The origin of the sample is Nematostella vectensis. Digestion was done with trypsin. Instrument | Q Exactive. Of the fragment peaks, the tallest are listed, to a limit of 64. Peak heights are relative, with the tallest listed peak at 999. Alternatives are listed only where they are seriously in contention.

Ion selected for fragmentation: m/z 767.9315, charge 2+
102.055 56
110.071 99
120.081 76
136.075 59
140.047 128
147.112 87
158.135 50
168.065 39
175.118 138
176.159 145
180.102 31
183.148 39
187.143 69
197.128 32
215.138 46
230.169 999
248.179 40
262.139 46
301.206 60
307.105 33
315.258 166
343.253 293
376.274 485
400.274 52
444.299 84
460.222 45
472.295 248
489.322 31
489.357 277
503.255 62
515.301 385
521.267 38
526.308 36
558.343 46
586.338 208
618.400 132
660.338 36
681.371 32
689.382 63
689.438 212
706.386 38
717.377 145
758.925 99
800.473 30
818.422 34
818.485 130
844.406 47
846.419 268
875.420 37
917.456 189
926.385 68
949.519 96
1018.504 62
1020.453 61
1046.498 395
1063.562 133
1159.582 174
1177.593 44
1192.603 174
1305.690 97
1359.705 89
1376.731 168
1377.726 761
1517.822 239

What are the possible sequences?
[+229.1629]-LENMEAEIK[+229.1629]
ID confidence: secure, 99%

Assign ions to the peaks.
{"102.055": "imm(E)", "230.169": "cleaved tag", "315.258": "a1", "343.253": "b1", "376.274": "y1", "444.299": "a2", "472.295": "b2", "489.357": "y2", "558.343": "a3", "586.338": "b3", "618.400": "y3", "689.382": "a4", "689.438": "y4", "717.377": "b4", "758.925": "prec-H2O^2+", "800.473": "y5-H2O", "818.422": "a5", "818.485": "y5", "846.419": "b5", "917.456": "b6", "949.519": "y6", "1018.504": "a7", "1046.498": "b7", "1063.562": "y7", "1159.582": "b8", "1192.603": "y8"}

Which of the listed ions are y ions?
y1, y2, y3, y4, y5, y6, y7 and y8.

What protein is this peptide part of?
Uncharacterized protein (NEMVEDRAFT_v1g104066, A7S4A6), residues 39 to 47.

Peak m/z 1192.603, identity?
m/z 1192.603 = y8; the last 8 residues (ENMEAEIK), charge 1+.